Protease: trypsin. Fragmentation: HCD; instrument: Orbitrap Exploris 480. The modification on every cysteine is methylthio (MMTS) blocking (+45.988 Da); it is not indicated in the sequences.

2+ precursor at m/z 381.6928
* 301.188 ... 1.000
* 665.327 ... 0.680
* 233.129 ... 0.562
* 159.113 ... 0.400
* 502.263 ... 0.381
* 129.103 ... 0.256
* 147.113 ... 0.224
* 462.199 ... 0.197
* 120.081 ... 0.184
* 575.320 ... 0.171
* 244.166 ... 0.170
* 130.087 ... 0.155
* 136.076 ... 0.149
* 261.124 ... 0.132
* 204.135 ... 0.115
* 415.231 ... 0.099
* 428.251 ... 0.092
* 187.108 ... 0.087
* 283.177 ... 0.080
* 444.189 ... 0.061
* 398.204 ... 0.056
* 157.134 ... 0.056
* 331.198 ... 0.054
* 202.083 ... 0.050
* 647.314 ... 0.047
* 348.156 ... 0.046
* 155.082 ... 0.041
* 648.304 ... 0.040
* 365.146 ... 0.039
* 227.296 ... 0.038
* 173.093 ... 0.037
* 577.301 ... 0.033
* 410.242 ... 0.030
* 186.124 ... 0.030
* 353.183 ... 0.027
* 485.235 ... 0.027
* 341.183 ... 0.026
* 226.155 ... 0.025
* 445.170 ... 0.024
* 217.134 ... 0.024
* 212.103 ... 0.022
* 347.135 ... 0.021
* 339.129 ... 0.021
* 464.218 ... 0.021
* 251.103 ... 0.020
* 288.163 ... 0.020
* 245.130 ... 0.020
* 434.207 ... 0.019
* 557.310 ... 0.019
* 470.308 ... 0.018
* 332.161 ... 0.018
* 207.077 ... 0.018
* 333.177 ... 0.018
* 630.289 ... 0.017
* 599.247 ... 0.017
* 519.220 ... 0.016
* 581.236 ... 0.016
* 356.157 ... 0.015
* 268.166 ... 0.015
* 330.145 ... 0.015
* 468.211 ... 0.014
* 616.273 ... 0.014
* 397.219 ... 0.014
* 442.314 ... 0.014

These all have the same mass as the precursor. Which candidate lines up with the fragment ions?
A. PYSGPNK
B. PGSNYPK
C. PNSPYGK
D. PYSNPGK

Answer: D
The b and y ion matches total 7 for A, 7 for B, 5 for C and 10 for D.

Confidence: firm
Ions assigned: 301.188 is y3+ | 665.327 is y6+ | 233.129 is a2+ | 502.263 is y5+ | 129.103 is y1-H2O+ | 147.113 is y1+ | 462.199 is b4+ | 130.087 is y1-NH3+ | 136.076 is Y immonium | 261.124 is b2+ | 204.135 is y2+ | 415.231 is y4+ | 187.108 is y2-NH3+ | 283.177 is y3-H2O+ | 444.189 is b4-H2O+ | 398.204 is y4-NH3+ | 202.083 is SN internal | 647.314 is y6-H2O+ | 348.156 is b3+ | 155.082 is PG internal | 648.304 is y6-NH3+ | 365.146 is YSN internal | 186.124 is y2-H2O+ | 485.235 is y5-NH3+ | 445.170 is b4-NH3+ | 212.103 is NP internal | 347.135 is YSN-H2O internal | 251.103 is YS internal | 434.207 is a4+ | 599.247 is b6-NH3+ | 356.157 is SNPG internal | 330.145 is b3-H2O+ | 616.273 is b6+ | 397.219 is y4-H2O+